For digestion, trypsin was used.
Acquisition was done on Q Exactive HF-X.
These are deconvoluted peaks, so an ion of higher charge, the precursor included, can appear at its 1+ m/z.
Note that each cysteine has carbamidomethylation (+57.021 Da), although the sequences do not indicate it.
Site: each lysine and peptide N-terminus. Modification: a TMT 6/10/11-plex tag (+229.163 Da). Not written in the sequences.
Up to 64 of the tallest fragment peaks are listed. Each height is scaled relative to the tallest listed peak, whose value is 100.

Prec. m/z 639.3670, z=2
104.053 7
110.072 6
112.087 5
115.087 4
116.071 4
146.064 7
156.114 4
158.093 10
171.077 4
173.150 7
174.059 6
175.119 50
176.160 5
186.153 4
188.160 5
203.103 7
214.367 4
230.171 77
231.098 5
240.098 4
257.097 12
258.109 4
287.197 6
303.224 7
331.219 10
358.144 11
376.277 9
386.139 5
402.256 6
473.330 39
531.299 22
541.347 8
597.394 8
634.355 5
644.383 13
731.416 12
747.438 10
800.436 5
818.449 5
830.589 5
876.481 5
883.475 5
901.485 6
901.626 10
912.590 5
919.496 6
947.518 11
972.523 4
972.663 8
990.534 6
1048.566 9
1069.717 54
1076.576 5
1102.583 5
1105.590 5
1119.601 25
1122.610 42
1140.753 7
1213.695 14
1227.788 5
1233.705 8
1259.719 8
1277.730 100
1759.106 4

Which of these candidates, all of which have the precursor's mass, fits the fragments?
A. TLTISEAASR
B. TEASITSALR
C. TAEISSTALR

C, that is, TAEISSTALR. b and y ions matched to peaks: 3 for A, 8 for B and 13 for C.

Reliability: very high
Labelled peaks:
ion	m/z
immonium R-NH3	112.087
y1-NH3+	158.093
y1+	175.119
whole tag	230.171
a1+	303.224
b1+	331.219
b2+	402.256
b3+	531.299
y6+	634.355
b4+	644.383
b5+	731.416
y7+	747.438
b6-H2O+	800.436
b6+	818.449
y8+	876.481
b7-H2O+	901.485
b7+	919.496
y9+	947.518
b8-H2O+	972.523
b8+	990.534
parent+	1277.730